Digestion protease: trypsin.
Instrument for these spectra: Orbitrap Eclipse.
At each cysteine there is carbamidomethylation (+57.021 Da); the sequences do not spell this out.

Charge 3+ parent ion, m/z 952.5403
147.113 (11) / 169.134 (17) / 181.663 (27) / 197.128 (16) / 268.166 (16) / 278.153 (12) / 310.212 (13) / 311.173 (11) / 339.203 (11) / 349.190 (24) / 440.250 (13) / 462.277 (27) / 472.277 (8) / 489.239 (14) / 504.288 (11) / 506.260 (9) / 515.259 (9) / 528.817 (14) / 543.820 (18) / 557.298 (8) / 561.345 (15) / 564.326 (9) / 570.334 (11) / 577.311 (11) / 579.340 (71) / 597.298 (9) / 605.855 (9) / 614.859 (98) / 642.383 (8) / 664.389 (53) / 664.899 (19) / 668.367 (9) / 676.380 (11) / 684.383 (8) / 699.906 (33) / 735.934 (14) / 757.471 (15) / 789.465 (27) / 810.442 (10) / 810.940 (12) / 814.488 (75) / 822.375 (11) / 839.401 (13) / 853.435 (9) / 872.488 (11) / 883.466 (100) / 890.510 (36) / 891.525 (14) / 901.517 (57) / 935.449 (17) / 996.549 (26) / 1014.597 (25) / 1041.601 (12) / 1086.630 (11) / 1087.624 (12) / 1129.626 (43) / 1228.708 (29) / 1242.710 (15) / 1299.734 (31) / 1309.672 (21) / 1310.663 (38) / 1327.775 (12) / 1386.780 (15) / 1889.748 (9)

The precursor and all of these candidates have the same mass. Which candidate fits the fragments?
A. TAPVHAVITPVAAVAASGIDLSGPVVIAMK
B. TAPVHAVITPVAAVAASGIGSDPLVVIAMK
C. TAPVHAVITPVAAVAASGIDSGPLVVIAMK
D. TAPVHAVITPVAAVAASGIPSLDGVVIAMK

TAPVHAVITPVAAVAASGIDLSGPVVIAMK, labeled A.

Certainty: 99%
Peak assignments:
147.113: y1
278.153: y2
349.190: y3
462.277: y4
561.345: y5
757.471: y7
814.488: y8
901.517: y9
1014.597: y10
1129.626: y11
1242.710: y12
1299.734: y13
1386.780: y14
577.311: b6
676.380: b7
789.465: b8
890.510: b9
1086.630: b11
543.820: b11++
579.340: b12++
1228.708: b13
614.859: b13++
1327.775: b14
664.389: b14++
699.906: b15++
872.488: b9-H2O
570.334: b12-H2O++
605.855: b13-H2O++
169.134: PV-CO internal
197.128: PV internal
268.166: APV internal
339.203: PVAA internal